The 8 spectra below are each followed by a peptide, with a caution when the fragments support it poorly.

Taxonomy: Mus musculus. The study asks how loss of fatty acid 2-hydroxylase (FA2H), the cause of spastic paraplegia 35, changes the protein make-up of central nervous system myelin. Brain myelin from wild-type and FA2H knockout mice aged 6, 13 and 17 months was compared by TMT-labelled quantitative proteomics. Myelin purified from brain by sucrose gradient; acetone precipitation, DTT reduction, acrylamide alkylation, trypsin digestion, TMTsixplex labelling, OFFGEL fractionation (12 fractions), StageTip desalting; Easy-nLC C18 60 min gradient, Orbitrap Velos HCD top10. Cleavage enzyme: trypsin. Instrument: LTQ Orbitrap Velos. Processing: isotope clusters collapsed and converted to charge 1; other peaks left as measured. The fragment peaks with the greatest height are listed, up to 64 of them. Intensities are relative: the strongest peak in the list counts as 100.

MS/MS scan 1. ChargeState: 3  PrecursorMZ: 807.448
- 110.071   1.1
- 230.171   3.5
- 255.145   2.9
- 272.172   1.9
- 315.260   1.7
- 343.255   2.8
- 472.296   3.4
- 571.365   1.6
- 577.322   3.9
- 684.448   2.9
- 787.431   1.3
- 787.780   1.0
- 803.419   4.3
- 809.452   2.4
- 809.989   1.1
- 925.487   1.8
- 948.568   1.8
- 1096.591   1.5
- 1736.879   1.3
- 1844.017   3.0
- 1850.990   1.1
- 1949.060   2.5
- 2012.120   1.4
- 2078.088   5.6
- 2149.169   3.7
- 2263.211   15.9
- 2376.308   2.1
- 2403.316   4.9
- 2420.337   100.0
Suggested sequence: [TMT6plex]-IEVLYTPTAMIRPEPAHPR
Confidence: 99%
Other possibilities: nothing close
Peak annotations:
ion	m/z
Imm-H	110.071
cleaved tag	230.171
y2-NH3	255.145
y2	272.172
a1	315.260
b1	343.255
b2	472.296
b3	571.365
y5	577.322
b4	684.448
y14++	787.431
y7	803.419
b12++	809.452
y16++	925.487
b6	948.568
y15	1736.879
b14	1844.017
y17	1949.060
b16	2012.120
y18	2078.088
b17	2149.169
prec	2420.337

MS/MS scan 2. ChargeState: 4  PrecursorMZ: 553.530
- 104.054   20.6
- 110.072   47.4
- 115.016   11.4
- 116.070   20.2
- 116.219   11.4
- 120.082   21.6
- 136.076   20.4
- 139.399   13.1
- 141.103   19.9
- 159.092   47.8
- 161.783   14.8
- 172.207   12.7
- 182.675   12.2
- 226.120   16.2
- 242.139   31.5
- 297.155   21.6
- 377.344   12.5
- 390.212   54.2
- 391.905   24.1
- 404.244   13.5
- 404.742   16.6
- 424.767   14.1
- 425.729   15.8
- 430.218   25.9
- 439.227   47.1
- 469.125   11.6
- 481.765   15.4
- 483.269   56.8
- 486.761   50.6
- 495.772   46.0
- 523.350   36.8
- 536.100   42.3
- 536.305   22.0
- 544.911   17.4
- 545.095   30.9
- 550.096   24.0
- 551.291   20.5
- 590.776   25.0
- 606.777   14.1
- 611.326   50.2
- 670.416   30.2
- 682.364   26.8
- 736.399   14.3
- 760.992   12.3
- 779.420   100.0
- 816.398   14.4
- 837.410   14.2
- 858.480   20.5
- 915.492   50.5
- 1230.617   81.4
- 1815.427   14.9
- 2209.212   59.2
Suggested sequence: [TMT6plex]-HAAYSVGWEMAPAGAPGPGR
Confidence: 90%
Other possibilities: nothing close
Peak annotations:
ion	m/z
Imm-M	104.054
Imm-H	110.072
Imm-Y	136.076
Imm-W	159.092
internal-PAG	226.120
y5++	242.139
internal-APAG	297.155
y9++	390.212
y10++	425.729
y5	483.269
b8++	551.291
y7	611.326
y8	682.364
y9	779.420
b6	858.480
b7	915.492
b9	1230.617

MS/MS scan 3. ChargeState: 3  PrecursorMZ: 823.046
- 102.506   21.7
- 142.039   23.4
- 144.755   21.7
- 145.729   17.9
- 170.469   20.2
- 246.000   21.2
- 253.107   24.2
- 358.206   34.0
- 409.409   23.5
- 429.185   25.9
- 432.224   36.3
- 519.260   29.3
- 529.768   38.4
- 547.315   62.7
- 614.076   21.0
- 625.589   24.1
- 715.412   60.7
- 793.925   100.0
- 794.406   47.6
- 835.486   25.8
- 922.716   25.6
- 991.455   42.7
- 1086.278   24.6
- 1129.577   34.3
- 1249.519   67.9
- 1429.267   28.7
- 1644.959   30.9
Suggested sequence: [Acetyl]-M[Oxidation]K[TMT6plex]PAMETAAEENTEQSQER
Confidence: 90%
Other possibilities: nothing close
Peak annotations:
ion	m/z
b4++	358.206
internal-PAME	429.185
y3	432.224
y4	519.260
b7-H2O++	529.768
b2	547.315
b4	715.412
y8	991.455
b8-H2O	1129.577
y10	1249.519

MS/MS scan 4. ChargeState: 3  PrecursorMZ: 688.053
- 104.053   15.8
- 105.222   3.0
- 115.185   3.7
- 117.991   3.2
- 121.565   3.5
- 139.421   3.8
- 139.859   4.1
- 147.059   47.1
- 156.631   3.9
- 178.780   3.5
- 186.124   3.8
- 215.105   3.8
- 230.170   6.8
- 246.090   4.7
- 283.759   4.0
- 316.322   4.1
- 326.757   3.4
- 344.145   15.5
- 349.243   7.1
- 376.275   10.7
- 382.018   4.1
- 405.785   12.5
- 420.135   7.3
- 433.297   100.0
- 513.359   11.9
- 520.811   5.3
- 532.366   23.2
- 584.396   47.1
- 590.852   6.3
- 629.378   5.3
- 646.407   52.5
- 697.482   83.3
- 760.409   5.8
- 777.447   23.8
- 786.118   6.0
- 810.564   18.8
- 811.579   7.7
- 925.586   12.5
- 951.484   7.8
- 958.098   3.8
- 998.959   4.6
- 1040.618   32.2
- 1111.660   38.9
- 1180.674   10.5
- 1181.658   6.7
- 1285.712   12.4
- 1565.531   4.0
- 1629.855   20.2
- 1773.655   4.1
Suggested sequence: [TMT6plex]-GIIAILDDAC[Propionamide]MNVGK[TMT6plex]
Confidence: 99%
Other possibilities: nothing close
Peak annotations:
ion	m/z
Imm-M	104.053
cleaved tag	230.170
internal-AC[Propionamide]	246.090
internal-LDD	344.145
y1	376.275
internal-C[Propionamide]MN	420.135
y2	433.297
b3	513.359
y3	532.366
b4	584.396
y4-NH3	629.378
y4	646.407
b5	697.482
y5	777.447
b6	810.564
b7	925.586
b8	1040.618
b9	1111.660
b10	1285.712
b13	1629.855

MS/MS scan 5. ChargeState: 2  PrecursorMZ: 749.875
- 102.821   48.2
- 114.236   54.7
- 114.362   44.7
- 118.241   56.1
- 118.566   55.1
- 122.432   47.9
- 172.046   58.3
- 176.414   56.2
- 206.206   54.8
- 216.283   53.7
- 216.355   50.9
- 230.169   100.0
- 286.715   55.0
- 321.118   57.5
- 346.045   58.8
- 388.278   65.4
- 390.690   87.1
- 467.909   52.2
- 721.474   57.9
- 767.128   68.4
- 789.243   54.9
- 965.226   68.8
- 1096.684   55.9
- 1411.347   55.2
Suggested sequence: no reliable match

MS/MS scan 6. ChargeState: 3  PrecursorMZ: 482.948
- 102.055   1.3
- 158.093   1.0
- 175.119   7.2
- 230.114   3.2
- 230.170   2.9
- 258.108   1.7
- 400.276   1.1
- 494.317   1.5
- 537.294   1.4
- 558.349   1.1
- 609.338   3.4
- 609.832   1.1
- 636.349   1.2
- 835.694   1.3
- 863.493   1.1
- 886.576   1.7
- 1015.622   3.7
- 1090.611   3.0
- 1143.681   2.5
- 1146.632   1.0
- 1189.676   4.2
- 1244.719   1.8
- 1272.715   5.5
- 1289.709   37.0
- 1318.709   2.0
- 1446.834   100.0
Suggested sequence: [TMT6plex]-AVEK[TMT6plex]EQER
Confidence: 90%
Other possibilities: nothing close
Peak annotations:
ion	m/z
Imm-E	102.055
y1-NH3	158.093
y1	175.119
cleaved tag	230.170
b2	400.276
b4	886.576
b5	1015.622
b6	1143.681
y7	1146.632
a7	1244.719
b7	1272.715
prec	1446.834

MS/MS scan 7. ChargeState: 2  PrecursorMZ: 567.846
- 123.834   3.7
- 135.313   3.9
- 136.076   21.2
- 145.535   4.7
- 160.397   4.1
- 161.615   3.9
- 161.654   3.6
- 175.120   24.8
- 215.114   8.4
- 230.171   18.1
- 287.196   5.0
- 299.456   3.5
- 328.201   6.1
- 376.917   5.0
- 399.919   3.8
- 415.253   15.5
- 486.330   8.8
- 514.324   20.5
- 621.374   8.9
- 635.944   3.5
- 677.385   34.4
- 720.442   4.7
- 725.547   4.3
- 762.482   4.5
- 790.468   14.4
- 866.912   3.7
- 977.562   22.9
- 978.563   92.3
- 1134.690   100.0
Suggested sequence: [TMT6plex]-GQVYILGR
Confidence: 95%
Other possibilities: nothing close
Peak annotations:
ion	m/z
Imm-Y	136.076
y1	175.120
y2-NH3	215.114
cleaved tag	230.171
b1	287.196
y3-NH3	328.201
b2	415.253
a3	486.330
b3	514.324
y5	621.374
b4	677.385
y6	720.442
b5	790.468
prec	1134.690

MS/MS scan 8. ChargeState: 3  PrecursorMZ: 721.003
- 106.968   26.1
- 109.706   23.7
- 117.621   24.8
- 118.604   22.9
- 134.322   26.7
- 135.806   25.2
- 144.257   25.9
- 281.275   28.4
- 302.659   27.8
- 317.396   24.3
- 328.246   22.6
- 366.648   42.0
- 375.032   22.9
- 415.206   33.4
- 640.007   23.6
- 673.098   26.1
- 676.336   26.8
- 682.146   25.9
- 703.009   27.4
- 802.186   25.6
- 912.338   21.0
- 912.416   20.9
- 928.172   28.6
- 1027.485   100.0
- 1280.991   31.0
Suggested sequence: unassigned